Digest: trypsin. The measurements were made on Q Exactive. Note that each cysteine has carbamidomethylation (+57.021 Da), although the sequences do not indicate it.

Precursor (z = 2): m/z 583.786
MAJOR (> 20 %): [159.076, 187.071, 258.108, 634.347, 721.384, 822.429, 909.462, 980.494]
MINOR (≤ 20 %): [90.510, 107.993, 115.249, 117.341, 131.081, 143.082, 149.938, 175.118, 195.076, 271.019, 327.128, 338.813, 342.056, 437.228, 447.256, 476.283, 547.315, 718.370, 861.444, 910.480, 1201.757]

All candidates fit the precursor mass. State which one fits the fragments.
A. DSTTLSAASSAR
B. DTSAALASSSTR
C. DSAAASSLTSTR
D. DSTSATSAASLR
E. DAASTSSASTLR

Choice E, DAASTSSASTLR. A count of matched b and y ions gives 1 for A, 2 for B, 2 for C, 1 for D and 10 for E.

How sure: confident
Fragment annotation:
143.08	internal AA
159.08	a2
175.12	y1
187.07	b2
258.11	b3
327.13	b4-H2O
476.28	y4
547.32	y5
634.35	y6
721.38	y7
822.43	y8
909.46	y9
980.49	y10